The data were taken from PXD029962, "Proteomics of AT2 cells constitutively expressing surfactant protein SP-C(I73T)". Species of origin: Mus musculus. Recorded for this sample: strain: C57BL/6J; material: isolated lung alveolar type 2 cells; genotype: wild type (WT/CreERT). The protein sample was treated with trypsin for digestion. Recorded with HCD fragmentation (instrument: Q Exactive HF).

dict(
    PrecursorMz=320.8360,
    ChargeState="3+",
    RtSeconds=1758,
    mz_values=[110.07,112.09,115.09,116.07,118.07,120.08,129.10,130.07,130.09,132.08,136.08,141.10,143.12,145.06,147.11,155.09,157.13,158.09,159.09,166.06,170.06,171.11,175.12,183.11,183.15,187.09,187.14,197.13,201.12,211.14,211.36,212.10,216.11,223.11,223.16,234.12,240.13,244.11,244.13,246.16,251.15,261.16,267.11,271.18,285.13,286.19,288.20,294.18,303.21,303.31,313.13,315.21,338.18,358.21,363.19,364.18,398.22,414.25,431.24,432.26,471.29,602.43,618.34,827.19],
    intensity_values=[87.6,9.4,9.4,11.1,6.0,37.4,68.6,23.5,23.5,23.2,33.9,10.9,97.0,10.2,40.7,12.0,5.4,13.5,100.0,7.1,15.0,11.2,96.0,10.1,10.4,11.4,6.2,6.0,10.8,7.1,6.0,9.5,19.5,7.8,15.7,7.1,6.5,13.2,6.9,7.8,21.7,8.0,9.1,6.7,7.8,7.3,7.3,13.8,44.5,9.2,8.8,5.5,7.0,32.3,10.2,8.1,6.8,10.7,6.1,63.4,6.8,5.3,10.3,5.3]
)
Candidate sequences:
* GLDGWEKR, probability 0.99
Mass error: +3.8 ppm
Cleavages seen: 6 of 7
Protein's organism: Mus musculus
Precursor neutral mass: 959.486 Da
Annotation:
Imm-R-NH3 112.09
a2 143.12
y1-NH3 158.09
Imm-W 159.09
b2 171.11
y1 175.12
y2-NH3 286.19
y2 303.21
y5 2+ 338.18
y3-H2O 414.25
y3 432.26
y4 618.34